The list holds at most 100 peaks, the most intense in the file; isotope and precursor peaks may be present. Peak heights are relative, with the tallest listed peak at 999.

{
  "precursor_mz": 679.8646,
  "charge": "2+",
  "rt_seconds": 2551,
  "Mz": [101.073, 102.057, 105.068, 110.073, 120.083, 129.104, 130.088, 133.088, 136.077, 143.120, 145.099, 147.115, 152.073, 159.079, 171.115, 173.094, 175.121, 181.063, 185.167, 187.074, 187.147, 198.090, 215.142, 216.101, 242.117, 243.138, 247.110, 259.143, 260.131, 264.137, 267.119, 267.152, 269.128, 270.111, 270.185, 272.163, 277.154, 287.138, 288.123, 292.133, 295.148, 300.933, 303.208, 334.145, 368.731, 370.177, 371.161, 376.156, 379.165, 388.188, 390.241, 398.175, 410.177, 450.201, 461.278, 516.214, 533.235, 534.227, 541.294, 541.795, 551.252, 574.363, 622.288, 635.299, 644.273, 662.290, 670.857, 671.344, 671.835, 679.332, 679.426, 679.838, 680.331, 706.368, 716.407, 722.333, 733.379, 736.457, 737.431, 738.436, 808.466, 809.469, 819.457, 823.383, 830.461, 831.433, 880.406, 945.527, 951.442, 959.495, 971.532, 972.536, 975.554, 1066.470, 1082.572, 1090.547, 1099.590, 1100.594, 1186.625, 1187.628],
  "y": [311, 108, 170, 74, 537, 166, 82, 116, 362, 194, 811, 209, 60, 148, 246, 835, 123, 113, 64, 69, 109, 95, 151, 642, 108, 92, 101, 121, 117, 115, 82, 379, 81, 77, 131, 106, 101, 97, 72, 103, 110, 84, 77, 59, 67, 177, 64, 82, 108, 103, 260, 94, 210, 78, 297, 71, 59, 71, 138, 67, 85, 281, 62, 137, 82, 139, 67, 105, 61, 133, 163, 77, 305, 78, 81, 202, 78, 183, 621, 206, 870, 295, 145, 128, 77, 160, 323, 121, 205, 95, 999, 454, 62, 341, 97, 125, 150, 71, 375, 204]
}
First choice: TASQYAYLASGVK - 0.90
Chemical formula: C61H95N15O20
Calculated monoisotopic mass: 1357.6878 Da
Mass error: +19.8 ppm
Intensity explained: 58%
Cleavages seen: 10 of 12
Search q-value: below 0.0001
Neutral mass: 1357.715 Da
Order not shown by the fragments: T1-A2, G11-V12
Interpreted peaks: 101.073 (imm Q); 129.104 (y1-H2O); 130.088 (y1-NH3); 136.077 (imm Y); 145.099 (a2); 147.115 (y1); 159.079 (internal-AS); 173.094 (b2); 198.090 (internal-SQ-H2O); 216.101 (internal-SQ); 242.117 (b3-H2O); 264.137 (internal-QY-CO); 269.128 (internal-ASQ-H2O); 272.163 (internal-LAS); 287.138 (internal-ASQ); 292.133 (internal-QY); 303.208 (y3); 370.177 (b4-H2O); 371.161 (b4-NH3); 379.165 (internal-SQY); 388.188 (b4); 390.241 (y4); 398.175 (internal-YAY); 450.201 (internal-ASQY); 461.278 (y5); 534.227 (b5-NH3); 541.294 (y10-H2O²⁺); 541.795 (y10-H2O²⁺ isotope); 551.252 (b5); 574.363 (y6); 622.288 (b6); 670.857 (precursor-H2O²⁺); 671.344 (precursor-NH3²⁺); 737.431 (y7); 738.436 (y7 isotope); 808.466 (y8); 809.469 (y8 isotope); 971.532 (y9); 972.536 (y9 isotope); 1082.572 (y10-NH3); 1099.590 (y10); 1100.594 (y10 isotope); 1186.625 (y11); 1187.628 (y11 isotope)
Probably co-isolated: FFDAGTSGGMSGAR (2+, m/z 680.80): 175.121 (y1); 295.148 (b2); 410.177 (b3); 635.299 (y7); 722.333 (y8); 823.383 (y9); 880.406 (y10); 951.442 (y11); 1066.470 (y12)

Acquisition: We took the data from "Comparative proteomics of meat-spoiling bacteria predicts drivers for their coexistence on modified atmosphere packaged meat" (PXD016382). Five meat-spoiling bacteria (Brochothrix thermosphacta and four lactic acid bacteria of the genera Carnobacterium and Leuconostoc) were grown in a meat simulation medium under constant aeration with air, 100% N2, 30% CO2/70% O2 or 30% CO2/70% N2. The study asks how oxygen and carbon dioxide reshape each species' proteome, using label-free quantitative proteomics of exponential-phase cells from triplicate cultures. Recorded for this sample: material: bacterial cells; medium: meat simulation medium; time: exponential growth phase. The enzyme used for digestion was trypsin. The instrument was Q Exactive HF-X, and the fragmentation method was HCD.